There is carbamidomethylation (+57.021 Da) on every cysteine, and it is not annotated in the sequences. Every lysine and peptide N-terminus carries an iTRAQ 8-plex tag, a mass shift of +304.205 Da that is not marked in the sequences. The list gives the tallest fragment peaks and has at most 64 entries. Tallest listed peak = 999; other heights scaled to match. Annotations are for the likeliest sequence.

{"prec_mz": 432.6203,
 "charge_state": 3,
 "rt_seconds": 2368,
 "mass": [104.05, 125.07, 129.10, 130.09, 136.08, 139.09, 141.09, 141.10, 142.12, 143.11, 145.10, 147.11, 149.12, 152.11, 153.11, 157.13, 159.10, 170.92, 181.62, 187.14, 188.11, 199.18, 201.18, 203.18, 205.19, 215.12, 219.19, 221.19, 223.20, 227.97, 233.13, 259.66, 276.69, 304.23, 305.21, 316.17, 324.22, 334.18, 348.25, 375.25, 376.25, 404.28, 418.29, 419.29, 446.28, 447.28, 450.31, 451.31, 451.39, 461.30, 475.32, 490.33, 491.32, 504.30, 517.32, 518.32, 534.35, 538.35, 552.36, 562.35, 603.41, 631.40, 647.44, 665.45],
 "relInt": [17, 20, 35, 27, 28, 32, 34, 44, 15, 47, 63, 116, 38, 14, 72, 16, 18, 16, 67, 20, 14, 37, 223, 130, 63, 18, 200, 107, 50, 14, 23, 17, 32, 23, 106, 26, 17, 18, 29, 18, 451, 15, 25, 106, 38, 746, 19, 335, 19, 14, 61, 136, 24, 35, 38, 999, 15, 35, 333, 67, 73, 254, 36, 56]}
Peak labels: y1 451.31; y2 552.36; y2(2+) 276.69; y3 665.45; b1 376.25; b2 447.28; b3 518.32; b4 631.40; y2-H2O 534.35; y3-H2O 647.44; y3-H2O(2+) 324.22; a1 348.25; a2 419.29; a3 490.33; a4 603.41; whole tag 305.21
Top hit: AAALLTK (confidence 0.99)
Error: -3.3 ppm; Matched intensity: 64%; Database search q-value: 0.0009; Observed mass: 1294.839 Da; Order not shown by the fragments: none

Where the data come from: The sample was prepared from Capra hircus. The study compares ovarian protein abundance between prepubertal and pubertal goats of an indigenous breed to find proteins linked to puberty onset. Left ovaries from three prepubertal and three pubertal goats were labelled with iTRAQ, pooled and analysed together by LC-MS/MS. The sample: strain: Anhui white goat; material: ovary; itraq mix: prepubertal and pubertal ovaries. Cleavage enzyme: trypsin. The spectra were recorded on Q Exactive HF.